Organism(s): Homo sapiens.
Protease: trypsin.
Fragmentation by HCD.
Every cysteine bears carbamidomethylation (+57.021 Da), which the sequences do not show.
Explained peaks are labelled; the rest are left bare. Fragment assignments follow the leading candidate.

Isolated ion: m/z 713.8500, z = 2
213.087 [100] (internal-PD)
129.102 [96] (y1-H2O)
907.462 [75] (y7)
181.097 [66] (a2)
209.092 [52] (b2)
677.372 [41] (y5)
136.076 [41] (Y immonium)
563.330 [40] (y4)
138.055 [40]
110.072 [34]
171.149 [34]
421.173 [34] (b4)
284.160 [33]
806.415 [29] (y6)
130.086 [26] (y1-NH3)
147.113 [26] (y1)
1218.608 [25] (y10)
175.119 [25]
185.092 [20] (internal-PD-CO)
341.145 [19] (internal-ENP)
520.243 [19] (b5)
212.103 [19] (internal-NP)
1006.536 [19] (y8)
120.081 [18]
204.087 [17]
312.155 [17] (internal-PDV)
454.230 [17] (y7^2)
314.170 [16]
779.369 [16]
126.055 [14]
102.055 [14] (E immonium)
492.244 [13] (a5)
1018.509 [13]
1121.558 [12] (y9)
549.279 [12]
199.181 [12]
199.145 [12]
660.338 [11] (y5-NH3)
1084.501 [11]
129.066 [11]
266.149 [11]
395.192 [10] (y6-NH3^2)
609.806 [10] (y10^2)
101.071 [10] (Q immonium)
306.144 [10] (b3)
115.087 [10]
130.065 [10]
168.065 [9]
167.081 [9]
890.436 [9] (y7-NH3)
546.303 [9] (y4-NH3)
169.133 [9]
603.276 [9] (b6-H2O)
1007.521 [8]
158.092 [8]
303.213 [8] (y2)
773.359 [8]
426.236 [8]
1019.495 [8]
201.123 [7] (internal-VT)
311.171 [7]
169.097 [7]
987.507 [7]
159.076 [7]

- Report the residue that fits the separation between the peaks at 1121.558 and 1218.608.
  That is a gap of 97.050, so it matches proline (P) (residue mass 97.053).

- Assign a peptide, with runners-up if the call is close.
  * [Gln->pyro-Glu]-QPPDVTENPYRK - high

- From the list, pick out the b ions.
  b2, b3, b4 and b5.

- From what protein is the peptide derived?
  CWF19-like protein 1 (CWF19L1, Q69YN2), residues 257 to 268.

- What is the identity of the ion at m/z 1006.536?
  What appears at m/z 1006.536 is y8, namely the last 8 residues (VTENPYRK), charge 1+.

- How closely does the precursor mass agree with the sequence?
  The m/z calculates to 713.8517, so the error is -2.4 ppm.